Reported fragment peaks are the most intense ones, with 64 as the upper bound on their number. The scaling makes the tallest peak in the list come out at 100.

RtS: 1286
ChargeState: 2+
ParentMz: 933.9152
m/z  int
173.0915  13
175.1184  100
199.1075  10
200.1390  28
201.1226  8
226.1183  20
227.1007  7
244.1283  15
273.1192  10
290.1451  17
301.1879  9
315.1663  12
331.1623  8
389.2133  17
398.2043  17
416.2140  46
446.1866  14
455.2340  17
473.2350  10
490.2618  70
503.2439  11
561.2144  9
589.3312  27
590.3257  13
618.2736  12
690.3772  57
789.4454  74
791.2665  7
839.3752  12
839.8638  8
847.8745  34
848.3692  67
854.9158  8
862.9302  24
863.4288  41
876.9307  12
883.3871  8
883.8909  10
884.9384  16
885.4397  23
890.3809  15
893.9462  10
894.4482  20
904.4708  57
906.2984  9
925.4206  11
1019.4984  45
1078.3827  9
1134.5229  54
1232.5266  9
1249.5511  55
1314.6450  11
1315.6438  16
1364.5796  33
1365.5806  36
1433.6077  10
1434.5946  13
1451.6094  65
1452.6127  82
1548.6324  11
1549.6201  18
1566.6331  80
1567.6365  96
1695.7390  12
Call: TAKDSDDDDDVTVTVDR (confidence 0.99)
Mods: none
Formula: C73H119N21O36
Calculated monoisotopic mass: 1865.8127 Da
Mass error: +1.7 ppm
Cleavages seen: 16 of 16
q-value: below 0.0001
Observed mass: 1865.816 Da
Residues the ladder does not order: none
Fragment assignments: 175.1184 y1; 290.1451 y2; 389.2133 y3; 490.2618 y4; 589.3312 y5; 690.3772 y6; 789.4454 y7; 904.4708 y8; 1019.4984 y9; 1134.5229 y10; 1249.5511 y11; 1364.5796 y12; 1451.6094 y13; 1566.6331 y14; 847.8745 y15^2; 883.3871 y16^2; 173.0915 b2; 301.1879 b3; 416.2140 b4; 503.2439 b5; 618.2736 b6; 1078.3827 b10; 273.1192 y2-17; 473.2350 y4-17; 1232.5266 y11-17; 1433.6077 y13-18; 1434.5946 y13-17; 1548.6324 y14-18; 1549.6201 y14-17; 398.2043 b4-18; 200.1390 internal AK; 201.1226 internal VT; 244.1283 internal KD; 315.1663 internal AKD; 331.1623 internal KDS; 446.1866 internal KDSD; 848.3692 y15^2 13C; 883.8909 y16^2 13C; 1365.5806 y12 13C; 1452.6127 y13 13C; 1567.6365 y14 13C

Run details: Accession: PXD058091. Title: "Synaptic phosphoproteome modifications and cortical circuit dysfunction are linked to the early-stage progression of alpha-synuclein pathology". Sample species: Mus musculus. Conditions of this sample: strain: C57; material: sensorimotor cortex homogenate; treatment: alpha-synuclein preformed fibrils; time: 3 months post-injection; extract: phosphopeptide enrichment (PolyMAC). The proteins underwent trypsin digestion. Fragmentation by HCD; spectra measured on Orbitrap Fusion Lumos.